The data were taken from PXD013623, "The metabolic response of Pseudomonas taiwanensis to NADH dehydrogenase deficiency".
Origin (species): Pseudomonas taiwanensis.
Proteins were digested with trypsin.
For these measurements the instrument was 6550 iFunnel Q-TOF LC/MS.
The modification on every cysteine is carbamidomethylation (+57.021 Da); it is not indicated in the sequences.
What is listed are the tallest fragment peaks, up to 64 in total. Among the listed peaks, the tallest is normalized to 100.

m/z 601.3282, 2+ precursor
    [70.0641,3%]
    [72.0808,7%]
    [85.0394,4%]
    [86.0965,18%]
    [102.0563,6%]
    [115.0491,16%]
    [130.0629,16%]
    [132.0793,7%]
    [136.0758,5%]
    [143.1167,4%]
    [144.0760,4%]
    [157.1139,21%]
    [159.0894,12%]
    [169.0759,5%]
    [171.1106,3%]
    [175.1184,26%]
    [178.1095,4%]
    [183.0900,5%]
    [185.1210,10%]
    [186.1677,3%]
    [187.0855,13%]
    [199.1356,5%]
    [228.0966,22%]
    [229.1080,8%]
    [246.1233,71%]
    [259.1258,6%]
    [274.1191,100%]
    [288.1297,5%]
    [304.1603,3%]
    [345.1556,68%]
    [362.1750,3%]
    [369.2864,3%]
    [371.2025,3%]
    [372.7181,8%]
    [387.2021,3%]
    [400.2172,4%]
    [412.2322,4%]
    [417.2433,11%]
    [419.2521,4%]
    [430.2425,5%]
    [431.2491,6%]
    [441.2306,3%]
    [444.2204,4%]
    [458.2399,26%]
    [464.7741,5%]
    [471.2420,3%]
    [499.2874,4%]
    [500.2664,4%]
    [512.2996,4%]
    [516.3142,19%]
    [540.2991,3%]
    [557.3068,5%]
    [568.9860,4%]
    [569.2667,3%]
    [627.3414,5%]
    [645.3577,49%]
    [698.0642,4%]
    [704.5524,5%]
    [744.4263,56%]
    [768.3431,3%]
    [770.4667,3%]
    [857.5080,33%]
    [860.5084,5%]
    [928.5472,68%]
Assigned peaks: {"175.1184": "y1 +R", "304.1603": "y2 +E", "417.2433": "y3 +L", "516.3142": "y4 +V", "645.3577": "y5 +E", "744.4263": "y6 +V", "372.7181": "y6++", "857.5080": "y7 +L", "928.5472": "y8 +A", "464.7741": "y8++", "274.1191": "b2 +SW", "345.1556": "b3 +A", "458.2399": "b4 +L", "557.3068": "b5 +V", "400.2172": "y3-NH3", "499.2874": "y4-NH3", "627.3414": "y5-H2O", "246.1233": "a2", "430.2425": "a4", "471.2420": "int. EVLE", "72.0808": "imm. V", "86.0965": "imm. L/I", "102.0563": "imm. E", "159.0894": "imm. W"}
Suggested sequence: SWALVEVLER
Reliability: 99%
Competing matches: none
Mods: none
Molecular formula: C55H88N14O16
Precursor error: -7.0 ppm
Matched intensity: 72%
Bonds covered: 8 of 9
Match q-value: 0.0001
Species: Pseudomonas taiwanensis
Measured neutral mass: 1200.642 Da
Stretches of unproven order: S1-W2